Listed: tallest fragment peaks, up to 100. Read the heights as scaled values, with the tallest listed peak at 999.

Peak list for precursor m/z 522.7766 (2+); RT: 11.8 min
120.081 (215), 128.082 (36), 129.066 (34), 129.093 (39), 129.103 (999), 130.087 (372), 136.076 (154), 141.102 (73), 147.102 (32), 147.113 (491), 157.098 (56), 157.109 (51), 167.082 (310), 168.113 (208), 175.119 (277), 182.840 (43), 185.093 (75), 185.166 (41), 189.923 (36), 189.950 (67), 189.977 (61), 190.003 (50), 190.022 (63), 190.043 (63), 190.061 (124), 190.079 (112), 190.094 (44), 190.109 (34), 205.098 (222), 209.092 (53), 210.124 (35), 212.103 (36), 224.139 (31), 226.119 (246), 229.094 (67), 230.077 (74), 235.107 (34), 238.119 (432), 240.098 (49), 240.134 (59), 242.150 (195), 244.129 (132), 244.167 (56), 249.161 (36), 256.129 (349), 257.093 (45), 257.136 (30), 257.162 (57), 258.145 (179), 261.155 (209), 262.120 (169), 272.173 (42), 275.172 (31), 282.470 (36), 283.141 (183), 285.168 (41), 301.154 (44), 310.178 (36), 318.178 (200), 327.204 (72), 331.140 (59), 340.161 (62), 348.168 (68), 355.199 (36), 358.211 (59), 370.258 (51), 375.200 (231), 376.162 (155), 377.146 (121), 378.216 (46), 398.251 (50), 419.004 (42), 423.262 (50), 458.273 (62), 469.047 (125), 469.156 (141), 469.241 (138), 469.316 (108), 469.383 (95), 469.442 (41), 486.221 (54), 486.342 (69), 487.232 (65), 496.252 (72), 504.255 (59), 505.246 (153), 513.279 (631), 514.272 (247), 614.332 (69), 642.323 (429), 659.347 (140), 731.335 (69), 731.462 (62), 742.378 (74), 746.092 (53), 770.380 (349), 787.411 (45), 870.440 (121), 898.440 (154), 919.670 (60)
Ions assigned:
147.113 → y1
275.172 → y2
285.168 → b2
398.251 → b3
513.279 → b4
642.323 → b5
770.380 → b6
898.440 → b7
129.103 → y1-H2O
130.087 → y1-NH3
257.162 → y2-H2O
258.145 → y2-NH3
742.378 → y6-H2O
870.440 → y7-H2O
496.252 → b4-NH3
370.258 → a3
486.221 → QIDE internal
Top candidate: RQIDEQQK
Match confidence: 99%
Lower-ranked matches: -
Monoisotopic mass: 1043.5360 Da
Mass error: +2.6 ppm
Share of listed intensity explained: 34%
Cleavages seen: 6 of 7
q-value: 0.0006
Neutral mass: 1043.539 Da

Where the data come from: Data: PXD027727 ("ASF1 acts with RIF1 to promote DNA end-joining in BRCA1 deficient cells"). The sample derives from Homo sapiens. The sample: strain: HEK293T; material: cells; genotype: SFB tag knock-in at endogenous RIF1 N-terminus; treatment: bait: SFB-RIF1; extract: soluble fraction, tandem affinity purification. The protease used was trypsin. Mass spectrometer: Q Exactive HF. Fragmentation method: HCD.